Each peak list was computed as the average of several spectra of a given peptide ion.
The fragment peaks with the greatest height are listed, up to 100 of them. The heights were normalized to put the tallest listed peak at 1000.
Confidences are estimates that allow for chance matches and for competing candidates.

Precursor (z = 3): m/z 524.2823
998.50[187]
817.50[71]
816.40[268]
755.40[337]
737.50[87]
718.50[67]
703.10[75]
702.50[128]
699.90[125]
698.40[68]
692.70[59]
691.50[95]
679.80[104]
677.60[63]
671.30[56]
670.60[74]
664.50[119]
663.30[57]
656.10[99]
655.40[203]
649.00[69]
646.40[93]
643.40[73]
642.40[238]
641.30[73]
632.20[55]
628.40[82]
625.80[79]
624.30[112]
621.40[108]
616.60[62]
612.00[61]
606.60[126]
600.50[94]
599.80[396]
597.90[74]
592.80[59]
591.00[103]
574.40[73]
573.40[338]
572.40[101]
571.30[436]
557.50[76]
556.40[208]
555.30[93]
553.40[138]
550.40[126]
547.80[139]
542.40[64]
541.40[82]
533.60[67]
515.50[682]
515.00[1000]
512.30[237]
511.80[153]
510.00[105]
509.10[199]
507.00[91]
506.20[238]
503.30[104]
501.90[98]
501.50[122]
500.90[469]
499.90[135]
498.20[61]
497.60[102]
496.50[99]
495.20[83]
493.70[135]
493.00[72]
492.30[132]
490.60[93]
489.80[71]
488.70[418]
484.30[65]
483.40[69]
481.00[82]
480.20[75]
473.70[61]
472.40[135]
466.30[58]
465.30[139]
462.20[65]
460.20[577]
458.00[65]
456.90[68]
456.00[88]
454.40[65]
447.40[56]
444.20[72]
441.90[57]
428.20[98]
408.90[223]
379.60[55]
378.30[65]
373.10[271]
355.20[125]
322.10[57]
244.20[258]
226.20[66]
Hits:
- ATGEIVAINEISEPK, probability 0.99
Monoisotopic mass: 1569.8250 Da; Explained intensity: 41%
Labelled peaks: {"y2+": 244.20, "y3+": 373.10, "y4+": 460.20, "y5+": 573.40, "y6+": 702.50, "y7+": 816.40, "y7++": 408.90, "y8++": 465.30, "y9++": 500.90, "y10++": 550.40, "y13++": 699.90, "b6+": 571.30, "b7+": 642.40, "b8+": 755.40, "b8++": 378.30, "b10+": 998.50, "b10++": 499.90, "b11++": 556.40, "b12++": 599.80, "b13++": 664.50, "y3-H2O+": 355.20, "y5-H2O+": 555.30, "b7-H2O+": 624.30, "b12-H2O++": 591.00, "b6+ iso1": 572.40, "y5+ iso1": 574.40, "b7+ iso1": 643.40, "y7+ iso1": 817.50}

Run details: The sample under study is from Schizosaccharomyces pombe. Peptides were fragmented with CID. Low-resolution MS/MS; allow 0.5 m/z on fragment masses.